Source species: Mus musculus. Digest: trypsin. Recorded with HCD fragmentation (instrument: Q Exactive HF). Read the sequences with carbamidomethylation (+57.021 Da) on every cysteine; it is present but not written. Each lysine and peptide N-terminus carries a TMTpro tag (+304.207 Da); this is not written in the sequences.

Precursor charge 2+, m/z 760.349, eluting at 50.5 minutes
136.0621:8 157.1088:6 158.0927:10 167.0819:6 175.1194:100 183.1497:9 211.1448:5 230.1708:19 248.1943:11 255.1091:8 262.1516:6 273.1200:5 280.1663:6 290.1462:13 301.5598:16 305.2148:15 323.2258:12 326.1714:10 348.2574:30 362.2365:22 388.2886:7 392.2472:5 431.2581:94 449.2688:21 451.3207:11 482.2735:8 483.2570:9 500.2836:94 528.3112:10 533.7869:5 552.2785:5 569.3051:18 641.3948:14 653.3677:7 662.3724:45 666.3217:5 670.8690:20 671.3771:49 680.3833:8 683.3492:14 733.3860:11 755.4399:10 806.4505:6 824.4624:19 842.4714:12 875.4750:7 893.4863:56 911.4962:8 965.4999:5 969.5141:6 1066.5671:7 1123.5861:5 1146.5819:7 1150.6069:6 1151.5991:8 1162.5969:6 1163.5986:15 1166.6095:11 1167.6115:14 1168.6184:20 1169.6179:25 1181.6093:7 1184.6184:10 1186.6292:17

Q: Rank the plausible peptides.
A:
1) GS(ph)PLNS(ph)PLDR | firm

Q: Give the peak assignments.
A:
175.1194	y_1+
431.2581	b_2-H3PO4+
500.2836	y_4+
893.4863	y_8-H3PO4+
362.2365	b_1+
569.3051	y_5-H3PO4+
305.2148	tag ion
641.3948	b_4-H3PO4+
683.3492	y_6-H3PO4+
290.1462	y_2+
755.4399	b_5-H3PO4+
158.0927	y_1-NH3+
528.3112	b_3-H3PO4+
326.1714	int. PLD
183.1497	int. PL-CO
483.2570	y_4-NH3+
482.2735	y_4-H2O+
157.1088	y_1-H2O+
273.1200	y_2-NH3+
211.1448	int. PL